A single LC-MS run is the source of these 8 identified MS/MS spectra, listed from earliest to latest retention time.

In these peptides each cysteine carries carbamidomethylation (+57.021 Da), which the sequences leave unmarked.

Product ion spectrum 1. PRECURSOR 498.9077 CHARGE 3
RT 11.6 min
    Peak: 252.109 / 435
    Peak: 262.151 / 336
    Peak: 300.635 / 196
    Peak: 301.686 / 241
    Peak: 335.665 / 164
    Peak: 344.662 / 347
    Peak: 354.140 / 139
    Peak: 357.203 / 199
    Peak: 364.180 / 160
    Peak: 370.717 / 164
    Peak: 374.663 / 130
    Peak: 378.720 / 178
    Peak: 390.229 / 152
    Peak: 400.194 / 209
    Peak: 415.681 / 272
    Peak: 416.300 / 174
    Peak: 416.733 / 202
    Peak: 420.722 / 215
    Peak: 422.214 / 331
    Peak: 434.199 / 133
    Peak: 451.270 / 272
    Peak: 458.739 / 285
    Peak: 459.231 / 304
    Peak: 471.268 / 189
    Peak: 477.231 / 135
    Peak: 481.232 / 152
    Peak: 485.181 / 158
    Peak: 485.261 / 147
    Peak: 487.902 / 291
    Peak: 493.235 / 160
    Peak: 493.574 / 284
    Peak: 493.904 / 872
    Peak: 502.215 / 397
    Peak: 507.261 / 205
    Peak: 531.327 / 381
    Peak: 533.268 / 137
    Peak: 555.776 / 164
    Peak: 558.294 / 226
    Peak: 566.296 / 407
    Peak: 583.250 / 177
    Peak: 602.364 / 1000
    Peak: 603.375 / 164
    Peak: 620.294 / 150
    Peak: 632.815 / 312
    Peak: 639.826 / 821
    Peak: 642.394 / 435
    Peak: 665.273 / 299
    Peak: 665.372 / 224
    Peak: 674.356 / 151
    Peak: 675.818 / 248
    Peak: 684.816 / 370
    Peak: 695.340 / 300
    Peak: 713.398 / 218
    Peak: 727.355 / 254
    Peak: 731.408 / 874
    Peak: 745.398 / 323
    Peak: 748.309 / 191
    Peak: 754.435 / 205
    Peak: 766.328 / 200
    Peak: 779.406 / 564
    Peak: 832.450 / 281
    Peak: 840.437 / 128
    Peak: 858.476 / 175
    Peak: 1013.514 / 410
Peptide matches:
  TEHNPHNVDYLR - 99%
Modified residues: none
Formula: C64H95N21O21
Monoisotopic mass: 1493.7011 Da
Mass error: +0.1 ppm
Cleavages seen: 7 of 11
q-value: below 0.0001
Ion assignments: 415.681: b7²⁺, 422.214: y10³⁺, 451.270: y3, 458.739: y7²⁺, 493.235: precursor-NH3³⁺, 493.574: precursor-NH3³⁺+i, 507.261: y8²⁺, 555.776: y9-NH3²⁺, 566.296: y4, 632.815: y10²⁺, 665.372: y5, 779.406: y6, 1013.514: y8
Looks chimeric with: KEEDYTEADRLK (3+), giving 416.300: y3, 502.215: b4, 531.327: y4, 602.364: y5, 731.408: y6, 766.328: b6, 832.450: y7

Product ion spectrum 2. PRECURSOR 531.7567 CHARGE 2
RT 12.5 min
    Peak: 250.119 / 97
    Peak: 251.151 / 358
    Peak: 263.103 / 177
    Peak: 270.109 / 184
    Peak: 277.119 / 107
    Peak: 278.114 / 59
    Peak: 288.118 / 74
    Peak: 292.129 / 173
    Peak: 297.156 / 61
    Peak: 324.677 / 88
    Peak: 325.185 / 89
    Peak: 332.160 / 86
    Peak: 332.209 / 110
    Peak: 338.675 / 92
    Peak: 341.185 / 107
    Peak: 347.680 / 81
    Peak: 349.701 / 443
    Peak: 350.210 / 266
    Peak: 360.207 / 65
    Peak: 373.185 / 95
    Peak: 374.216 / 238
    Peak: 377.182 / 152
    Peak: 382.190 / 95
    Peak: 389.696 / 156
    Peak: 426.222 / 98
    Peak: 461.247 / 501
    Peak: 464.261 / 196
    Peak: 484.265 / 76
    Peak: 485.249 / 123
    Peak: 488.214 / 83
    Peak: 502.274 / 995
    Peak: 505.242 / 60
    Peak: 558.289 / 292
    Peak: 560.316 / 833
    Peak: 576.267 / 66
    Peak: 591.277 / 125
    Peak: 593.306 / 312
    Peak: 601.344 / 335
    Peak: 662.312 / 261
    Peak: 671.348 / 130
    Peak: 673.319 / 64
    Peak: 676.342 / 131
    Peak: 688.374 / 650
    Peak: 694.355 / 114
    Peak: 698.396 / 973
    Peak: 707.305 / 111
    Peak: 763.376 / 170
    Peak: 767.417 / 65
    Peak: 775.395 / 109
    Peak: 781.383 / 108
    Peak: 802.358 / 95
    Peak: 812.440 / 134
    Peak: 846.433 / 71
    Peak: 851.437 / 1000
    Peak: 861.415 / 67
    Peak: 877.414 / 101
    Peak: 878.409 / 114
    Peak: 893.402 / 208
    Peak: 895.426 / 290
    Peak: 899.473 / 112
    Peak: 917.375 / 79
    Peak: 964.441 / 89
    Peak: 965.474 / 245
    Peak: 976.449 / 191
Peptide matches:
  DTALATEADR - 90%
Modified residues: none
Formula: C42H71N13O19
Monoisotopic mass: 1061.4989 Da
Mass error: -0.1 ppm
Cleavages seen: 4 of 9
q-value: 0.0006
Ion assignments: 270.109: b3-H2O, 288.118: b3, 591.277: y5, 662.312: y6, 775.395: y7, 846.433: y8
Looks chimeric with: HLVNETSNPVQAQR (3+), giving 251.151: b2, 374.216: y3, 464.261: b4, 502.274: y4, 593.306: b5, 601.344: y5, 694.355: b6, 698.396: y6, 781.383: b7, 812.440: y7, 895.426: b8, 899.473: y8

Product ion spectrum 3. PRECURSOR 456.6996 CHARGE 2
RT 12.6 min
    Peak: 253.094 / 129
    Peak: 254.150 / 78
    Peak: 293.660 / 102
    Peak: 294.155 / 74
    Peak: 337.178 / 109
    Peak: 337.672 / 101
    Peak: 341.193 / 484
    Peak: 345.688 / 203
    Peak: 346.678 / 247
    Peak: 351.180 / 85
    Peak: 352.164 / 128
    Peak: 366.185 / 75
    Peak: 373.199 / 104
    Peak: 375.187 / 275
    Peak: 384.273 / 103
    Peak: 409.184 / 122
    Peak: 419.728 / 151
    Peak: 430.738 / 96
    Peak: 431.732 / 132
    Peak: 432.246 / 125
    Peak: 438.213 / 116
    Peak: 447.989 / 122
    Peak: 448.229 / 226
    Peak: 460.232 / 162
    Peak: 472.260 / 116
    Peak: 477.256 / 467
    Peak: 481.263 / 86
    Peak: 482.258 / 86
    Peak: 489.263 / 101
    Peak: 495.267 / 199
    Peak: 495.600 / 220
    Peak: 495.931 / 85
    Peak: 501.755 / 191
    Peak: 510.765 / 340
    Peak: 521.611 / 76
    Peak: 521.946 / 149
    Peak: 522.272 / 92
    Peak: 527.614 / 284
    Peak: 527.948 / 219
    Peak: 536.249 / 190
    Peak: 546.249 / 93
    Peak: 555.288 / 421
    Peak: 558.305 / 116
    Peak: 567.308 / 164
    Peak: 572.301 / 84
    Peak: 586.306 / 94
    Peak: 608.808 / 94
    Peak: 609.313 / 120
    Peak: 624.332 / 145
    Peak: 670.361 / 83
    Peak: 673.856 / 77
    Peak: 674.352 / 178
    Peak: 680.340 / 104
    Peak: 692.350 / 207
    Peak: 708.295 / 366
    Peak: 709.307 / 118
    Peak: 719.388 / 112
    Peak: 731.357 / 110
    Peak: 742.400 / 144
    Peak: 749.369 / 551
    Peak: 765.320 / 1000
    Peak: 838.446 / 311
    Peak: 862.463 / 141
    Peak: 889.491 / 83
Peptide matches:
  FGGDEMTR - 90%
Modified residues: none
Formula: C37H57N11O14S
Monoisotopic mass: 911.3807 Da
Mass error: +4.3 ppm
Cleavages seen: 3 of 7
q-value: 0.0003
Ion assignments: 536.249: y4, 708.295: y6, 765.320: y7
Looks chimeric with: NKPHVNIGTIGHVDHGK (4+), giving 341.193: y3, 477.256: b4, 555.288: y5, 692.350: y6, 749.369: y7

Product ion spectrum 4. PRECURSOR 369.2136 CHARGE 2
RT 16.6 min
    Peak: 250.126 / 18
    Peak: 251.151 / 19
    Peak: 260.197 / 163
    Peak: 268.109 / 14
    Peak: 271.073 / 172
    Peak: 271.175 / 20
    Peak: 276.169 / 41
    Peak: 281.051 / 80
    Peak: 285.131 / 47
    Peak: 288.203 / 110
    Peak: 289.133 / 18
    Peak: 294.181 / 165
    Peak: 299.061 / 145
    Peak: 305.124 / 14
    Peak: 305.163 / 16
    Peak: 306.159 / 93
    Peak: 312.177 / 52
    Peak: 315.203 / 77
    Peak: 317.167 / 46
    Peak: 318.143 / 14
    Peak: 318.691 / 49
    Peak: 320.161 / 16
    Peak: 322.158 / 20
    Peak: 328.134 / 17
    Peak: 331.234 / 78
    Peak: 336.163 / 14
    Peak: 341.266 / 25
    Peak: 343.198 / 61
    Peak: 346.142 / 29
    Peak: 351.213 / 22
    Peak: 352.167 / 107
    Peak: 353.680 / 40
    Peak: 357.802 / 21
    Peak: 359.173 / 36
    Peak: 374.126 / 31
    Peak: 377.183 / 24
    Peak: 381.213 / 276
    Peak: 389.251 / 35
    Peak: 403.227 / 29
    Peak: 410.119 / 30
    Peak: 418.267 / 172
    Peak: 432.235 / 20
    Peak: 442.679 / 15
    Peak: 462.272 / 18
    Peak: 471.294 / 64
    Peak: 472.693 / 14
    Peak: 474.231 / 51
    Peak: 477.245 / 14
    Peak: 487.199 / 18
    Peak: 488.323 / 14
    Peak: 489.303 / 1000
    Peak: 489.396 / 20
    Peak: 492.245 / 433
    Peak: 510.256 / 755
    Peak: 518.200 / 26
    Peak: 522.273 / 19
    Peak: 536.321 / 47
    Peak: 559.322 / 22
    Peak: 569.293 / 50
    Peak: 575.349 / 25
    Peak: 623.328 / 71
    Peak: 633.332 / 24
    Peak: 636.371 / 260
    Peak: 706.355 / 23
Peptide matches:
  TFASALK - 98%
Modified residues: none
Formula: C34H56N8O10
Monoisotopic mass: 736.4119 Da
Mass error: +1.0 ppm
Cleavages seen: 5 of 6
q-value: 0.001
Ion assignments: 260.197: y2, 318.691: y6²⁺, 320.161: b3, 331.234: y3, 343.198: ASAL internal, 377.183: FASA internal, 418.267: y4, 471.294: y5-H2O, 489.303: y5, 636.371: y6

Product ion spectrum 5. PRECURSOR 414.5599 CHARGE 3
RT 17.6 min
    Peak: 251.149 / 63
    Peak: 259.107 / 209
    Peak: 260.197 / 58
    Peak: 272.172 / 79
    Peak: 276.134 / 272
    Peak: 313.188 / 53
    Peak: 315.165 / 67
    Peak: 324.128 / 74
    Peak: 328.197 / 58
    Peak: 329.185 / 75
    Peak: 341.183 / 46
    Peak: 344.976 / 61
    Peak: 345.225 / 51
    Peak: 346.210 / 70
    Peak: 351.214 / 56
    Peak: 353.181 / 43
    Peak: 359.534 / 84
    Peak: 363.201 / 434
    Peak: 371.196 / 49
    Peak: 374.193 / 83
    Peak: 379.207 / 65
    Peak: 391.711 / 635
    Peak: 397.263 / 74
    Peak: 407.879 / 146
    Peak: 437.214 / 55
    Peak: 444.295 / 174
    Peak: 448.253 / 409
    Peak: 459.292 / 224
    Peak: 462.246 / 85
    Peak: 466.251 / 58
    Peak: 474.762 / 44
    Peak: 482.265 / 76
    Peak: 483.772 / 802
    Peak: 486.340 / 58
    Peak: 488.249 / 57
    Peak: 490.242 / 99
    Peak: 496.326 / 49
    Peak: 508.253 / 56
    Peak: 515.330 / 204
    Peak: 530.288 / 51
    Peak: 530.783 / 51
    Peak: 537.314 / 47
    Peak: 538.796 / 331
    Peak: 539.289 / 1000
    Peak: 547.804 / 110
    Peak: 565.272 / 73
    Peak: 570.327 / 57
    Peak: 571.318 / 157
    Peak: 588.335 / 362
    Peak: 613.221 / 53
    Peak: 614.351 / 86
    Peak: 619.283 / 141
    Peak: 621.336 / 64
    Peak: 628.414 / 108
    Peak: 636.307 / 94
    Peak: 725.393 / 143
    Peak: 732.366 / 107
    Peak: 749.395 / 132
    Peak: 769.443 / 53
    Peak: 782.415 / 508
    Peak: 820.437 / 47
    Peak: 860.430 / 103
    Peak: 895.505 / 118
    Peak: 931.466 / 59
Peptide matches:
  FQALGHELQAK - 99%
Modified residues: none
Formula: C56H88N16O16
Monoisotopic mass: 1240.6564 Da
Mass error: +1.2 ppm
Cleavages seen: 8 of 10
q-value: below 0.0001
Ion assignments: 259.107: b2-NH3, 276.134: b2, 313.188: QAL internal, 324.128: GHE internal, 328.197: y3-H2O, 329.185: y3-NH3, 346.210: y3, 363.201: y6²⁺, 379.207: ALGH internal, 391.711: y7²⁺, 437.214: LGHE internal, 448.253: y8²⁺, 459.292: y4, 474.762: y9-H2O²⁺, 483.772: y9²⁺, 508.253: HELQ internal, 538.796: y10-H2O²⁺, 539.289: y10-NH3²⁺, 547.804: y10²⁺, 570.327: y5-H2O, 588.335: y5, 621.336: precursor²⁺, 725.393: y6, 782.415: y7, 895.505: y8

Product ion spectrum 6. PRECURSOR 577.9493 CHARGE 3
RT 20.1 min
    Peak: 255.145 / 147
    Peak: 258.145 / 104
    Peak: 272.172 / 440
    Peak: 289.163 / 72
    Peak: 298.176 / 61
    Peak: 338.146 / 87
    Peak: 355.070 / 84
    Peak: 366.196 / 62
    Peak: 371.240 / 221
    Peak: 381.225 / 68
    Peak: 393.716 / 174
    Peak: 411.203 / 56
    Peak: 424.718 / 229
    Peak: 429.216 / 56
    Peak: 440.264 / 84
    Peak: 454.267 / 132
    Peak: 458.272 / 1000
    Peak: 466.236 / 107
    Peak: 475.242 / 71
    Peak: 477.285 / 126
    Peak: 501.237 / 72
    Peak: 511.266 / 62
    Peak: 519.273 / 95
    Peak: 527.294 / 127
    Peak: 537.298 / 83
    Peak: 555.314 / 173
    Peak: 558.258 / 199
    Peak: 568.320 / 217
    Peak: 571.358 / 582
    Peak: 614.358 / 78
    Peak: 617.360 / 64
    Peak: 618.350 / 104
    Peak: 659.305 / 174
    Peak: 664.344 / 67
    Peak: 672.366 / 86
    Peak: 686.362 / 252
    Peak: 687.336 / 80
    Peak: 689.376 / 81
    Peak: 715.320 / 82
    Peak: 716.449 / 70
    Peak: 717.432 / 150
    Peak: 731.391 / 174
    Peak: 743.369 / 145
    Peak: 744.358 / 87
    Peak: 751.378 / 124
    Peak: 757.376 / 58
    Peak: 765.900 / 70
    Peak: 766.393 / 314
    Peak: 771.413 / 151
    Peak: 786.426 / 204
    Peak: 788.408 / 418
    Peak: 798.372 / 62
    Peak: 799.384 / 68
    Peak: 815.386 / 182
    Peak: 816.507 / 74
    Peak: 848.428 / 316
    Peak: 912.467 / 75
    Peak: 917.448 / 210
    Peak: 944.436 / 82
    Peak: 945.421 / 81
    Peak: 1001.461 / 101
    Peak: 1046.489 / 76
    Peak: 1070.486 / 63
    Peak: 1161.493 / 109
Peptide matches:
  KEPVTMEEGCLSVPR - 99%
Modified residues: only the fixed ones
Formula: C72H122N20O25S2
Monoisotopic mass: 1730.8331 Da
Mass error: -4.1 ppm
Cleavages seen: 11 of 14
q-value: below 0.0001
Ion assignments: 255.145: y2-NH3, 258.145: b2, 272.172: y2, 298.176: PVT internal, 366.196: y6²⁺, 371.240: y3, 429.216: PVTM internal, 440.264: y4-H2O, 454.267: b4, 458.272: y4, 501.237: b9²⁺, 537.298: b5-H2O, 555.314: b5, 558.258: PVTME internal, 571.358: y5, 686.362: b6, 731.391: y6, 788.408: y7, 798.372: b7-NH3, 815.386: b7, 917.448: y8, 944.436: b8, 1001.461: b9, 1046.489: y9, 1161.493: b10

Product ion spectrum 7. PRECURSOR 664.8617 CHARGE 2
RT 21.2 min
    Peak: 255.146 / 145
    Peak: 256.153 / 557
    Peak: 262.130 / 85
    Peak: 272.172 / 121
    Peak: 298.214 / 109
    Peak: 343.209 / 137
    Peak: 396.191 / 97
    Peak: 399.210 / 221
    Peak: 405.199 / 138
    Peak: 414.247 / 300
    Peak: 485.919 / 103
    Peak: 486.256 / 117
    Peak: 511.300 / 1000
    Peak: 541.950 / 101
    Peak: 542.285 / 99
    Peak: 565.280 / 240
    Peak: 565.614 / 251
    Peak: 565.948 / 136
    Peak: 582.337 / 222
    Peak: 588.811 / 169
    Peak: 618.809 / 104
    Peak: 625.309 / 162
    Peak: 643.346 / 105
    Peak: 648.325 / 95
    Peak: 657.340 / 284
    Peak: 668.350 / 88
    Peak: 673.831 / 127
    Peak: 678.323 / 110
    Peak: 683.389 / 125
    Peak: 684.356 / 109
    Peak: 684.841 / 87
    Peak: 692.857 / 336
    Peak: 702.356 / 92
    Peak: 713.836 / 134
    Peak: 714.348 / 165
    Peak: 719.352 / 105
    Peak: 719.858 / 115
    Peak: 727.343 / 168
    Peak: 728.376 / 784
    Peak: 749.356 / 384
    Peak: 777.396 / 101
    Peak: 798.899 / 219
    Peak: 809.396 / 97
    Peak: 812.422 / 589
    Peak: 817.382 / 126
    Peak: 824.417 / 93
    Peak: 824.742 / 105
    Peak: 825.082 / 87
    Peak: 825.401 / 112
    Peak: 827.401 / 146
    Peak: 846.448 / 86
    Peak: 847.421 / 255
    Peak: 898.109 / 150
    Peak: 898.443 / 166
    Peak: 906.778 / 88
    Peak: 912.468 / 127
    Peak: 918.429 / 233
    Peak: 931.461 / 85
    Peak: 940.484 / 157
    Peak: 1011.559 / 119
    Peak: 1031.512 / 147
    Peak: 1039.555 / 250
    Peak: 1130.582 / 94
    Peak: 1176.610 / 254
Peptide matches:
  VVVLTDGDANIGR - 90%
Modified residues: none
Formula: C56H97N17O20
Monoisotopic mass: 1327.7096 Da
Mass error: -0.6 ppm
Cleavages seen: 5 of 12
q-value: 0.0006
Ion assignments: 298.214: b3, 702.356: y7, 817.382: y8, 918.429: y9, 1031.512: y10, 1130.582: y11

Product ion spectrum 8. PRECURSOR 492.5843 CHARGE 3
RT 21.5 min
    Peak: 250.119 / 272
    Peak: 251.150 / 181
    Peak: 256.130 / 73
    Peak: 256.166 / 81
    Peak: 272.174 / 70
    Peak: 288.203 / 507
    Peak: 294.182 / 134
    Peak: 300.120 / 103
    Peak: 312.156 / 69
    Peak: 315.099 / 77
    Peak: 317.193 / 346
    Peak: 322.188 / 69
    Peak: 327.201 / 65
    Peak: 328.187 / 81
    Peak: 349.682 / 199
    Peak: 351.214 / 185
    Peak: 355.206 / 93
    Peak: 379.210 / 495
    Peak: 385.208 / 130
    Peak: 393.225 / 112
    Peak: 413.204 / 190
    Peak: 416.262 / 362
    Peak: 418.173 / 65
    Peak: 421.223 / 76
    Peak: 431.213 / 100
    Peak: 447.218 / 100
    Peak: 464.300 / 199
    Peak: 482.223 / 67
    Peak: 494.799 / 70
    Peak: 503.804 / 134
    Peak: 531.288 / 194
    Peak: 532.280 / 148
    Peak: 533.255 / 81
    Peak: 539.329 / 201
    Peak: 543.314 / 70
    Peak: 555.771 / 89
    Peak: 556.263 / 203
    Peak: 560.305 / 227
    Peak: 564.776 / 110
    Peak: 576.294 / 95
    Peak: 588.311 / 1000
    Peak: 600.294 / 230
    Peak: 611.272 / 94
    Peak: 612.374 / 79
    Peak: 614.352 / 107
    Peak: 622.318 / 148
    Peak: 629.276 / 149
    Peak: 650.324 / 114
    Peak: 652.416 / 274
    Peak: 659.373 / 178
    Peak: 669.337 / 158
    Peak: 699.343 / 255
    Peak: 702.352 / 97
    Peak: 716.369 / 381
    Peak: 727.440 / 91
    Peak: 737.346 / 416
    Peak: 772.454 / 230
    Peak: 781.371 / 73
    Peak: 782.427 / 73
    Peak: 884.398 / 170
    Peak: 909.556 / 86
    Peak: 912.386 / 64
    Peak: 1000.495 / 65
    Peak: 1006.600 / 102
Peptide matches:
  ESTIESLQGDVAAR - 90%
Modified residues: none
Formula: C60H102N18O25
Monoisotopic mass: 1474.7264 Da
Mass error: +3.2 ppm
Cleavages seen: 6 of 13
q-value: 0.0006
Ion assignments: 300.120: b3-H2O, 317.193: y3, 349.682: y7-H2O²⁺, 413.204: b4-H2O, 416.262: y4, 431.213: b4, 531.288: y5, 588.311: y6, 629.276: b6-H2O, 699.343: y7-NH3, 716.369: y7

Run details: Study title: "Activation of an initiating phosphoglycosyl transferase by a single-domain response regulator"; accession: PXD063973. The sample analysed here came from Myxococcus xanthus DK 1622. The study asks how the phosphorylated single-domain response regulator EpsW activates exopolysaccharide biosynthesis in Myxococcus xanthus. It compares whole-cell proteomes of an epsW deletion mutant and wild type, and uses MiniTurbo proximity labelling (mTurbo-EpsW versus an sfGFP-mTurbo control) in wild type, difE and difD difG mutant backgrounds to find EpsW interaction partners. Enzyme used for proteolysis: trypsin. Fragmentation: HCD; instrument: Orbitrap Exploris 480.